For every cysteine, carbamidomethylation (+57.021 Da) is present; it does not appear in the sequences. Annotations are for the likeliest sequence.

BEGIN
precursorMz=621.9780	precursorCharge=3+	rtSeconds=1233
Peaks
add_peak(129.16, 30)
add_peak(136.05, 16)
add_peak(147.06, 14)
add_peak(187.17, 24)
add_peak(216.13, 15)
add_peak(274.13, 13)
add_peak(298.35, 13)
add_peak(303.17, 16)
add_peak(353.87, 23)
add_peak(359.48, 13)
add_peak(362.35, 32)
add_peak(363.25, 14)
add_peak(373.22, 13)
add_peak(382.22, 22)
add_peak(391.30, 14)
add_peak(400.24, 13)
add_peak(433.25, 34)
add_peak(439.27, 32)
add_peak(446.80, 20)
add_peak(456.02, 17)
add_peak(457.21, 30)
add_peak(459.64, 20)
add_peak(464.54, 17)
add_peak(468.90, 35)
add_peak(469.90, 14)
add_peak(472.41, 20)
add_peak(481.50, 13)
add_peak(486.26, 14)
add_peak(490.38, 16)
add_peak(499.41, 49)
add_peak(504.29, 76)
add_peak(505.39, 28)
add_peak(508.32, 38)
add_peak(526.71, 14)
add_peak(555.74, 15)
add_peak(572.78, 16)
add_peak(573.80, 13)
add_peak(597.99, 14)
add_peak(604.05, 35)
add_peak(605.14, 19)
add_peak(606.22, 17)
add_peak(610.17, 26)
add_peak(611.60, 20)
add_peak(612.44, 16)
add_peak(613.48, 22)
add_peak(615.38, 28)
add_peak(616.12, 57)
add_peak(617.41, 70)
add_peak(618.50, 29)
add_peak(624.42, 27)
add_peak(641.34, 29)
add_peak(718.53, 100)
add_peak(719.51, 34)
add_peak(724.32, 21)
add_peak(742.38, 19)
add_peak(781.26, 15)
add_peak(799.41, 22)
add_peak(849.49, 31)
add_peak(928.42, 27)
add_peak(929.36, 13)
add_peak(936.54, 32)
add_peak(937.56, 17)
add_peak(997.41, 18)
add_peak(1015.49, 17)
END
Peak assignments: 129.16: y1-H2O | 147.06: y1 | 187.17: b2 | 362.35: y3 | 400.24: b8++ | 433.25: y4 | 457.21: b4 | 468.90: y9++ | 499.41: b10-H2O++ | 504.29: y5 | 505.39: y5 isotope | 508.32: b10++ | 616.12: parent-H2O+++ | 617.41: y6 | 618.50: y6 isotope | 624.42: b12++ | 641.34: b6 | 718.53: y7 | 719.51: y7 isotope | 724.32: b7-H2O | 742.38: b7 | 799.41: b8 | 849.49: y8 | 928.42: b9 | 929.36: b9 isotope | 936.54: y9 | 937.56: y9 isotope | 997.41: b10-H2O | 1015.49: b10
Ranked matches:
  EGRNPSTGESMTIAASKK [99%]
Monoisotopic mass: 1862.9156 Da
Error: -1.9 ppm
Bond coverage: 13 of 17
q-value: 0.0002
From protein: HU family DNA-binding protein (HKX05_16485, A0A7Y7URV5)
Position in protein: 59-76

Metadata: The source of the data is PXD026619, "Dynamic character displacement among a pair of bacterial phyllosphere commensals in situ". Species in the dataset: Rhizobium sp. Leaf68 and Sphingomonas sp. Leaf257. Proteins were subjected to digestion with trypsin. Spectra from Orbitrap Fusion, fragmentation method HCD. Expect fragment mass errors of up to 0.5 m/z.